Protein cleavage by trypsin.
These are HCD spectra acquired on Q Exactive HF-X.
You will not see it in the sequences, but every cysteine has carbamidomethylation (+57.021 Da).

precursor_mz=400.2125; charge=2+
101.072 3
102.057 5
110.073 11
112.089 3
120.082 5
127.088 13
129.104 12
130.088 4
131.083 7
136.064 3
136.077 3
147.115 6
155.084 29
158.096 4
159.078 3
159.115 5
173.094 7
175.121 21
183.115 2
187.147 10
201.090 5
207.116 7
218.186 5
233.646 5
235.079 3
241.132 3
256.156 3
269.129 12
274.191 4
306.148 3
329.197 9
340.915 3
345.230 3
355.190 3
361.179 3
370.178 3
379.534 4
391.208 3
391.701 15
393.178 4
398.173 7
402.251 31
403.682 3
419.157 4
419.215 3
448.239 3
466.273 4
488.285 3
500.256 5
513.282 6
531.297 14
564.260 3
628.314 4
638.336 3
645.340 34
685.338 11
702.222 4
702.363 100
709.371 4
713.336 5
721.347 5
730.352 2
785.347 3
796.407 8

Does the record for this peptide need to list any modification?
No modifications to list.

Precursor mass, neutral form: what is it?
Subtract 1.00728 from the m/z and multiply the result by 2: 798.410 Da.

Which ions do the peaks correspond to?
- y1+ +R, 175.121
- y2+ +V, 274.191
- y3+ +A, 345.230
- y4+ +G, 402.251
- y5+ +E, 531.297
- y6+ +N, 645.340
- y7+ +G, 702.363
- b2+ +PG, 155.084
- b3+ +N, 269.129
- b4+ +E, 398.173
- y1-NH3+, 158.096
- y5-H2O+, 513.282
- y6-NH3+, 628.314
- y7-NH3+, 685.338
- a2+, 127.088
- a3+, 241.132
- a4+, 370.178
- precursor-H2O++, 391.208
- precursor-NH3++, 391.701
- imm. E, 102.057
- imm. R-NH3, 112.089

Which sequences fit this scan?
PGNEGAVR [99%]

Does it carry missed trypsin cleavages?
None.